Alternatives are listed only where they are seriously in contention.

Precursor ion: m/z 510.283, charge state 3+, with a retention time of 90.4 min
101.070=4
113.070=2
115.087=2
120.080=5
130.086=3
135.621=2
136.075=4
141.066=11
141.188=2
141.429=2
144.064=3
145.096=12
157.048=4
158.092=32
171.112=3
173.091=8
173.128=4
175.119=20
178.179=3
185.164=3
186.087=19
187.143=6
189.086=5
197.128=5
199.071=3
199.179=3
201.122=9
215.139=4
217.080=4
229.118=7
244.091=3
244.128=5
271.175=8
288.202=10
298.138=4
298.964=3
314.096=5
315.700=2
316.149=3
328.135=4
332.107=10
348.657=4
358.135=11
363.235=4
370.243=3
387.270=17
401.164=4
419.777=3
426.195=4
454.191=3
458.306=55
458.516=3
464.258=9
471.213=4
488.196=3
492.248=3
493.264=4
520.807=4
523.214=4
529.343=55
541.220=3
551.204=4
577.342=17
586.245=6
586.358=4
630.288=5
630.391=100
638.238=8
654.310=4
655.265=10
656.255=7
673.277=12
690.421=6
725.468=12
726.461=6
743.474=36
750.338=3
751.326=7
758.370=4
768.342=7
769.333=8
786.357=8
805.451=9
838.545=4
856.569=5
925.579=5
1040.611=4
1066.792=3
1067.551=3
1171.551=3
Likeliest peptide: NAGDIDSLLTAAVIR - 99%
PTMs: none
Explained intensity: 72%
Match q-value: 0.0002
Precursor neutral mass: 1527.827 Da
Residues the ladder does not order: N1-A2, G3-D4
Peaks accounted for: internal-TA-CO at 145.10; a2 at 158.09; internal-AV at 171.11; internal-TA at 173.09; internal-SL-CO at 173.13; y1 at 175.12; b2 at 186.09; internal-LT-CO at 187.14; internal-LT-H2O at 197.13; internal-SL at 201.12; internal-LT at 215.14; internal-DI at 229.12; internal-AGD at 244.09; internal-TAA at 244.13; y2-NH3 at 271.18; y2 at 288.20; internal-IDS-H2O at 298.14; y6++ at 315.70; internal-IDS at 316.15; b4 at 358.14; y7-H2O++ at 363.24; y3-NH3 at 370.24; y3 at 387.27; internal-GDID at 401.16; y8-H2O++ at 419.78; b5-NH3 at 454.19; y4 at 458.31; b5 at 471.21; y10-H2O++ at 520.81; y5 at 529.34; b6 at 586.25; y11++ at 586.36; y6 at 630.39; b7-H2O at 655.27; b7-NH3 at 656.26; b7 at 673.28; y7-H2O at 725.47; y7 at 743.47; a8 at 758.37; b8-NH3 at 769.33; b8 at 786.36; y8-H2O at 838.55; y9-H2O at 925.58; y10-H2O at 1040.61
Probably co-isolated: DTDILAAFR (2+), giving b2 at 217.08; b3 at 332.11; y4 at 464.26; y5 at 577.34; y7 at 805.45

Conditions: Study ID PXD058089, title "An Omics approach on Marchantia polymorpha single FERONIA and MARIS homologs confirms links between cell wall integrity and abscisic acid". The sample originates from Marchantia polymorpha. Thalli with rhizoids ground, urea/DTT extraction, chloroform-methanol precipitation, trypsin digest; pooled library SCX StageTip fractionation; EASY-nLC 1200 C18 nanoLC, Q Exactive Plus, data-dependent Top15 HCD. The sample: run type: fraction series; material: thallus with rhizoids; pooled conditions: Tak-1, Tak-2, Mpfer-1, Mpmri-1; extract: strong cation exchange fractionation; fraction: SCX fraction 5. The protease used was trypsin. Note that the data were acquired on Q Exactive Plus with HCD fragmentation.